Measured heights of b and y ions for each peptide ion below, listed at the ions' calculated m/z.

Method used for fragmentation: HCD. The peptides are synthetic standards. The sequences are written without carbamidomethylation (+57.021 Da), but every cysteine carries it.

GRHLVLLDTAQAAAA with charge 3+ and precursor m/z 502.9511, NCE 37
161.092, 88 (y2); 338.716, 30 (b6++); 395.258, 35 (b7++); 452.772, 78 (b8++); 464.273, 21 (b4); 503.296, 999 (b9++); 563.341, 79 (b5); 602.844, 69 (b11++); 638.362, 27 (b12++); 676.425, 47 (b6)
789.509, 30 (b7); 904.536, 47 (b8); 1005.584, 27 (b9)

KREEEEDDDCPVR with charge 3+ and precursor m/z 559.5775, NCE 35
175.119, 290 (y1); 186.124, 89 (y3++); 266.139, 77 (y4++); 274.187, 83 (y2); 285.203, 26 (b2); 336.669, 95 (b5++); 371.240, 999 (y3); 401.190, 149 (b6++); 414.246, 39 (b3); 458.704, 174 (b7++)
516.217, 177 (b8++); 531.271, 597 (y4); 543.289, 74 (b4); 573.731, 200 (b9++); 646.298, 380 (y5); 653.746, 81 (b10++); 672.331, 144 (b5); 761.325, 307 (y6); 774.815, 30 (y12++); 801.374, 80 (b6)
876.352, 249 (y7); 916.401, 94 (b7); 1005.394, 49 (y8); 1031.428, 24 (b8); 1146.455, 95 (b9)

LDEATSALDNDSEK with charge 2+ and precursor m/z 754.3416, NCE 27
147.113, 159 (y1); 229.118, 539 (b2); 358.161, 452 (b3); 429.198, 253 (b4); 530.246, 109 (b5); 592.257, 231 (y5); 707.284, 368 (y6); 820.368, 512 (y7); 891.405, 527 (y8); 978.437, 999 (y9)
1079.485, 776 (y10); 1150.522, 420 (y11); 1279.565, 193 (y12)

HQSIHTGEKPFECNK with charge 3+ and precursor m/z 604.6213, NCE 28
147.113, 39 (y1); 266.125, 45 (b2); 421.186, 20 (y3); 445.709, 28 (b8++); 461.726, 27 (y7++); 509.757, 79 (b9++); 554.758, 18 (y9++); 603.300, 29 (b5); 605.282, 999 (y10++); 673.812, 22 (y11++)
773.870, 118 (y13++); 794.350, 115 (y6); 833.376, 25 (b14++); 837.899, 81 (y14++)

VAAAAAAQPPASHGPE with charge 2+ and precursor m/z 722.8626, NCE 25
148.060, 1 (y1); 171.113, 44 (b2); 242.150, 127 (b3); 245.113, 12 (y2); 302.135, 11 (y3); 313.187, 156 (b4); 384.224, 235 (b5); 396.188, 10 (y8++); 439.194, 24 (y4); 455.261, 296 (b6)
460.217, 4 (y9++); 495.736, 3 (y10++); 526.226, 19 (y5); 526.298, 206 (b7); 531.254, 4 (y11++); 566.773, 9 (y12++); 597.263, 9 (y6); 602.291, 11 (y13++); 637.810, 18 (y14++); 649.336, 1 (b15++)
654.357, 260 (b8); 673.328, 3 (y15++); 694.315, 47 (y7); 751.410, 9 (b9); 791.368, 999 (y8); 919.427, 74 (y9); 990.464, 158 (y10); 1061.501, 128 (y11); 1132.538, 72 (y12); 1143.591, 2 (b13)
1200.612, 2 (b14); 1203.575, 16 (y13); 1274.612, 7 (y14); 1345.650, 1 (y15)

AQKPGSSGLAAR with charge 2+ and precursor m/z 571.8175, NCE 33
175.119, 19 (y1); 200.103, 147 (b2); 246.156, 4 (y2); 317.193, 4 (y3); 328.198, 13 (b3); 408.222, 44 (y9++); 425.251, 7 (b4); 472.270, 186 (y10++); 487.299, 11 (y5); 536.299, 3 (y11++)
574.331, 17 (y6); 661.363, 19 (y7); 718.384, 52 (y8); 815.437, 999 (y9); 943.532, 88 (y10)

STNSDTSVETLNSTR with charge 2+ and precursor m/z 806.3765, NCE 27
175.119, 54 (y1); 189.087, 132 (b2); 276.167, 77 (y2); 303.130, 79 (b3); 363.199, 176 (y3); 390.162, 129 (b4); 477.242, 368 (y4); 505.189, 207 (b5); 590.326, 221 (y5); 606.237, 133 (b6)
611.799, 7 (y11++); 655.315, 14 (y12++); 691.373, 467 (y6); 693.269, 56 (b7); 712.337, 95 (y13++); 762.860, 19 (y14++); 792.337, 60 (b8); 820.416, 999 (y7); 919.484, 442 (y8); 921.380, 35 (b9)
1006.516, 636 (y9); 1022.427, 19 (b10); 1107.564, 513 (y10); 1135.511, 23 (b11); 1222.591, 309 (y11); 1249.554, 18 (b12); 1309.623, 301 (y12); 1336.586, 11 (b13); 1423.666, 97 (y13)

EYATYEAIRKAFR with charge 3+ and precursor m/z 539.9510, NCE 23
175.119, 10 (y1); 261.163, 3 (y4++); 293.113, 154 (b2); 322.187, 7 (y2); 339.214, 37 (y5++); 364.150, 33 (b3); 393.224, 15 (y3); 395.756, 31 (y6++); 431.275, 128 (y7++); 465.198, 11 (b4)
495.796, 399 (y8++); 521.319, 11 (y4); 577.327, 862 (y9++); 627.851, 758 (y10++); 663.370, 999 (y11++); 722.367, 7 (b12++); 744.902, 41 (y12++)

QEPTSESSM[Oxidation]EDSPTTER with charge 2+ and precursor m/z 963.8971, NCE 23
175.119, 48 (y1); 258.108, 84 (b2); 304.162, 35 (y2); 405.209, 46 (y3); 456.209, 14 (b4); 506.257, 6 (y4); 543.241, 15 (b5); 603.310, 179 (y5); 672.284, 49 (b6); 690.342, 126 (y6)
736.296, 43 (y13++); 759.316, 19 (b7); 805.369, 49 (y7); 835.346, 999 (y15++); 899.868, 20 (y16++); 934.411, 75 (y8); 993.383, 14 (b9); 1081.447, 35 (y9); 1122.426, 7 (b10); 1168.479, 61 (y10)
1237.453, 41 (b11); 1255.511, 143 (y11); 1324.484, 24 (b12); 1384.553, 21 (y12); 1471.585, 18 (y13); 1669.686, 30 (y15)

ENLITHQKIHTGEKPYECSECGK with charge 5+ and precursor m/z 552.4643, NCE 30
147.113, 477 (y1); 204.134, 407 (y2); 244.093, 178 (b2); 364.165, 906 (y3); 370.639, 186 (y6++); 493.208, 400 (y4); 501.263, 101 (b13+++); 561.236, 308 (y14+++); 565.218, 404 (y9++); 580.240, 856 (y5)
598.931, 117 (y15+++); 629.266, 137 (y10++); 641.629, 189 (y16+++); 684.316, 441 (y17+++); 722.298, 518 (y12++); 730.002, 984 (y18+++); 740.270, 754 (y6); 763.684, 999 (y19+++); 772.821, 617 (y13++); 801.379, 242 (y20+++)
841.351, 237 (y14++); 869.313, 195 (y7); 1129.429, 260 (y9)

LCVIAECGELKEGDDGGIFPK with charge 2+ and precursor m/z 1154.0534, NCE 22
244.166, 276 (y2); 373.190, 73 (b3); 391.234, 141 (y3); 618.361, 245 (y6); 686.354, 56 (b6); 733.388, 218 (y7); 903.406, 51 (b8); 905.436, 71 (y9); 911.420, 105 (y17++); 967.962, 57 (y18++)
1017.496, 57 (y19++); 1032.449, 143 (b9); 1032.474, 143 (b19++); 1034.479, 87 (y10); 1145.533, 999 (b10); 1162.574, 69 (y11); 1574.719, 77 (b14); 1621.753, 52 (y15); 1821.832, 63 (y17); 1916.873, 85 (b18)